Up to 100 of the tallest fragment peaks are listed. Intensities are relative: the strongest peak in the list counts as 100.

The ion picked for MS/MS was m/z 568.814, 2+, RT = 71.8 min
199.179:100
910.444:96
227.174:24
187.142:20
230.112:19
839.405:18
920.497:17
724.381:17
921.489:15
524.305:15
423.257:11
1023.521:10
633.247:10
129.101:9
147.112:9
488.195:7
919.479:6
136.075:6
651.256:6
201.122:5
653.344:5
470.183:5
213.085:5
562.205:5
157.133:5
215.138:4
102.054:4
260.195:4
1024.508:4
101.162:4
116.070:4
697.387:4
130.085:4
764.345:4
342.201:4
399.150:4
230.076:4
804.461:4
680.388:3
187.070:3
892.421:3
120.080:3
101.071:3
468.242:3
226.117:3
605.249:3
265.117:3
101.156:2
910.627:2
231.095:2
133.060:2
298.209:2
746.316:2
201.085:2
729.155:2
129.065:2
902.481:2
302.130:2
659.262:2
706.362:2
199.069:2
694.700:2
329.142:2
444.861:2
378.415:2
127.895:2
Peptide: LIADAETYLK
P(correct): 0.99
Mods: none
Formula: C52H85N11O17
Calculated monoisotopic mass: 1135.6125 Da
Intensity explained: 63%
Backbone bonds with an ion: 9 of 9
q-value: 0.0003
Ions assigned:
| m/z | ion |
|---|---|
| 102.054 | immonium E |
| 129.101 | y1-H2O+ |
| 130.085 | y1-NH3+ |
| 136.075 | immonium Y |
| 147.112 | y1+ |
| 187.070 | int AD |
| 199.179 | a2+ |
| 201.085 | int AE |
| 213.085 | int ET-H2O |
| 227.174 | b2+ |
| 231.095 | int ET |
| 260.195 | y2+ |
| 265.117 | int TY |
| 298.209 | b3+ |
| 302.130 | int AET |
| 423.257 | y3+ |
| 524.305 | y4+ |
| 653.344 | y5+ |
| 706.362 | y6-H2O+ |
| 724.381 | y6+ |
| 839.405 | y7+ |
| 910.444 | y8+ |
| 1023.521 | y9+ |

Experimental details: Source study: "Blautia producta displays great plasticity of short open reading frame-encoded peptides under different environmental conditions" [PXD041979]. The sample material stems from Blautia producta ATCC 27340 = DSM 2950. Sample conditions: strain: DSM 2950; genome: CP039126; material: cells; time: exponential phase; medium: YCFA; extract: low-molecular-weight fraction, basic depletion (ACN/TEAB). Proteins were digested with trypsin. Fragmentation was done with HCD.